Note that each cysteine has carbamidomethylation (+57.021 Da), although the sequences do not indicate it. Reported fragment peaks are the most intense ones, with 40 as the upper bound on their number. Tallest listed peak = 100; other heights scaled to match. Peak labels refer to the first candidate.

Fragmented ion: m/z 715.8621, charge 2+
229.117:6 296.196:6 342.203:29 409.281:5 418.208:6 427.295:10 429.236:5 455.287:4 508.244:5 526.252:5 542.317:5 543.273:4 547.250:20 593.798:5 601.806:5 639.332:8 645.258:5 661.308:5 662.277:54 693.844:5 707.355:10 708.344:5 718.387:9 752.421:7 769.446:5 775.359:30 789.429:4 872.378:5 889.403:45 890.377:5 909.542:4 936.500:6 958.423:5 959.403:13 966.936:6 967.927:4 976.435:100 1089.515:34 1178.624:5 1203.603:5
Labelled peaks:
229.117  b2
342.203  b3
418.208  y3
427.295  a4
429.236  DLLS internal
455.287  b4
542.317  b5
547.250  y4
601.806  y10^2
639.332  b6-NH3
662.277  y5
707.355  p-NH3^2
752.421  b7-NH3
769.446  b7
775.359  y6
872.378  y7-NH3
889.403  y7
958.423  y8-H2O
959.403  y8-NH3
976.435  y8
1089.515  y9
Peptide call: LDLLSNLDENER - secure
Modified residues: none; Monoisotopic mass: 1429.7049 Da; Cleavages seen: 8 of 11; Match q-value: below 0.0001; Neutral mass: 1429.710 Da; Order not shown by the fragments: L1-D2, N10-R12

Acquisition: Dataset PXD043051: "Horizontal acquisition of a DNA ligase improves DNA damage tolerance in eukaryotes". Source organism: Adineta vaga. Conditions of this sample: material: whole animal soluble protein extract. Proteins were proteolysed with trypsin. Instrument of acquisition: timsTOF Pro.